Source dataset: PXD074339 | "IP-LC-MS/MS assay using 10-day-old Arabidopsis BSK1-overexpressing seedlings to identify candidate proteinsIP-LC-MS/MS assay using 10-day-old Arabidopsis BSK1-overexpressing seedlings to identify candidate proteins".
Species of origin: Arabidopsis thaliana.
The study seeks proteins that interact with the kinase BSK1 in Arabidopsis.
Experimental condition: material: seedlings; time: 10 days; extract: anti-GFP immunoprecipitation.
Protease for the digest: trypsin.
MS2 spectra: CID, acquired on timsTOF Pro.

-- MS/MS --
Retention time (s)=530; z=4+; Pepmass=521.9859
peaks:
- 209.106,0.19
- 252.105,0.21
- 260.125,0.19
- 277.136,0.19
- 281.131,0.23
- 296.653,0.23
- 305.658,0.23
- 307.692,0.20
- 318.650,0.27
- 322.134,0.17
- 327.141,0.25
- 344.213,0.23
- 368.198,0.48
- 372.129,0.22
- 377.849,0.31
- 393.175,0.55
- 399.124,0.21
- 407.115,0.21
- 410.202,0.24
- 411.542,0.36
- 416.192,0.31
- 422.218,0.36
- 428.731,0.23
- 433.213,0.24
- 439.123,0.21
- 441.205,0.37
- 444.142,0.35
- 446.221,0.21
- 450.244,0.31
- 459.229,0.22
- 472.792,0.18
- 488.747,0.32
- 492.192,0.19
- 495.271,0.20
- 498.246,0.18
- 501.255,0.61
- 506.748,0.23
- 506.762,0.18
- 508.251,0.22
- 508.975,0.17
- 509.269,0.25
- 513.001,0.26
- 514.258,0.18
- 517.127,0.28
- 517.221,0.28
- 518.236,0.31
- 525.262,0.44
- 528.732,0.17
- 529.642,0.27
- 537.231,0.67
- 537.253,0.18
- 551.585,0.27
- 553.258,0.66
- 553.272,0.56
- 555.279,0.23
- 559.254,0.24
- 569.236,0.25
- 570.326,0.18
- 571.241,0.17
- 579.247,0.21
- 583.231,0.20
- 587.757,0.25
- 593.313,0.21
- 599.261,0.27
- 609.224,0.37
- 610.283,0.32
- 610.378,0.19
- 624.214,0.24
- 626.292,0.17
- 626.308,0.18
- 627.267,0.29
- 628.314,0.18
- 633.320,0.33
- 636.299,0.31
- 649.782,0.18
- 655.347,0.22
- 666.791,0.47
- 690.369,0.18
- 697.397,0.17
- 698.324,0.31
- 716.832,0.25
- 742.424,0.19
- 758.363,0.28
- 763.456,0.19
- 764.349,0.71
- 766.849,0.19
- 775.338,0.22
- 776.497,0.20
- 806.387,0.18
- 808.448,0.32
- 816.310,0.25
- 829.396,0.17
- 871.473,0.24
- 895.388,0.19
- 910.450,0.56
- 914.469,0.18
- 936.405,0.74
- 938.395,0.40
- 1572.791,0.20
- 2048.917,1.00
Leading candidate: (+57.02)-SRDHTVSATHGDMDQNTR
Probability correct: 20%
Other candidates: SRD(+57.02)HTVSATHGDMDQNTR, probability 10%; SRDH(+57.02)TVSATHGDMDQNTR, probability 10%
The fragments leave the site open.
Explained peaks (first sequence):
ion	m/z
b4 2+	277.136
b5-H2O 2+	318.650
b3	416.192
b12 3+	441.205
y4-NH3	501.255
b9 2+	506.748
a4	525.262
y9 2+	537.231
b4	553.258
y10-NH3 2+	579.247
y10 2+	587.757
b5-H2O	636.299
y12 2+	666.791
y6	764.349
y14 2+	766.849
b14-H2O 2+	775.338
y8	936.405